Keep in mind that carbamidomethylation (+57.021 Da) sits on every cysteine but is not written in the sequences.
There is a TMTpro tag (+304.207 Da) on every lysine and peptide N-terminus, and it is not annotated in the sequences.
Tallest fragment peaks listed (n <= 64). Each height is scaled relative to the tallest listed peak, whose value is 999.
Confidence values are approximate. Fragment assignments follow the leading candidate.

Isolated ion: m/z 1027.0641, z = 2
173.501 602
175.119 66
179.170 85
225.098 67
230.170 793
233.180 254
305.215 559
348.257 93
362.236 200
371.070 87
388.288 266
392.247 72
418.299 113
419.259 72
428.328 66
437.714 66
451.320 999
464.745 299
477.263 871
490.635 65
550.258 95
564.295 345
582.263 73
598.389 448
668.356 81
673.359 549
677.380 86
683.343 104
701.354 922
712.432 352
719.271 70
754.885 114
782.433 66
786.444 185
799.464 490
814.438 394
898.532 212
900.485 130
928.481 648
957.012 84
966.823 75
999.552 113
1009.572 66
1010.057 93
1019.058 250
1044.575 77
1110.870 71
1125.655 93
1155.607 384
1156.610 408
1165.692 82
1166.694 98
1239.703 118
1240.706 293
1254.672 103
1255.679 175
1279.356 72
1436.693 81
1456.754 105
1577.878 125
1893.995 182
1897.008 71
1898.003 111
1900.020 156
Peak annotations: 451.320 y(1), 701.354 b(4), 477.263 b(2), 928.481 b(6), 305.215 tag ion, 673.359 a(4), 799.464 y(4), 598.389 y(2), 1156.610 b(8) isotope, 814.438 b(5), 1155.607 b(8), 712.432 y(3), 564.295 b(3), 464.745 b(6)++, 898.532 y(5), 362.236 b(1), 786.444 a(5), 900.485 a(6), 1239.703 y(8), 683.343 b(4)-H2O, 1254.672 b(9), 1125.655 y(7), 225.098 internal-SH, 1009.572 y(6)-NH3, 782.433 y(4)-NH3
Putative peptide: GDSHLNVQVSNFK
Assignment confidence: high, 99%
Not ruled out: n/a
Elemental formula: C78[13C]14H147N21[15N]4O27; Error: -5.5 ppm; Cleavages seen: 11 of 12; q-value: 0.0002; From protein: Protein LYRIC (Mtdh, Q9Z1W6)

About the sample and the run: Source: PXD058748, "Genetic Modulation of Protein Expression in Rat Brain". Sample origin: Rattus norvegicus. Recorded for this sample: material: whole brain. Cleavage enzyme: trypsin. The mass spectrometer used was Orbitrap Fusion, with HCD as the fragmentation method.